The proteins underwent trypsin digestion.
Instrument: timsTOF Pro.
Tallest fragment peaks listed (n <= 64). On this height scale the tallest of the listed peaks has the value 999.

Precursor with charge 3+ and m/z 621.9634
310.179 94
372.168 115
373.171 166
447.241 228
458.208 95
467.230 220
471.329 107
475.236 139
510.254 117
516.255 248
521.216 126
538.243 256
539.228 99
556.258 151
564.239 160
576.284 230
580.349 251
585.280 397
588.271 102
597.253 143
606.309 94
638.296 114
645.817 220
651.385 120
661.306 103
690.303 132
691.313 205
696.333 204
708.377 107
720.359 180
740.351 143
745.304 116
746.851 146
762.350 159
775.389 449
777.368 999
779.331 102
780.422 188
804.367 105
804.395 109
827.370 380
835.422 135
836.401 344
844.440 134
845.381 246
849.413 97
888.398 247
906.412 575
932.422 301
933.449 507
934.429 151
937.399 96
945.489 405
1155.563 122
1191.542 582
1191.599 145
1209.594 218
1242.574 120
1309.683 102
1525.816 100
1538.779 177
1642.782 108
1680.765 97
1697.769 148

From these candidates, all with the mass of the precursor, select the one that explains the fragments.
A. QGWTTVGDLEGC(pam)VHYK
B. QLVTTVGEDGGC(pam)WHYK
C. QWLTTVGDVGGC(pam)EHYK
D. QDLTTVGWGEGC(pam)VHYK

Answer: A
Tally of matched b and y ions: 12 for A, 2 for B, 3 for C and 5 for D.

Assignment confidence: firm
Interpreted peaks: y2 (310.179); y3 (447.241); y5 (720.359); y6 (777.368); y7 (906.412); y8^2 (510.254); y10 (1191.542); y11^2 (645.817); y12^2 (696.333); y13^2 (746.851); b3 (372.168); b8 (845.381); y7-H2O (888.398); b5-H2O (556.258); b8-H2O (827.370); internal-TVGD (373.171)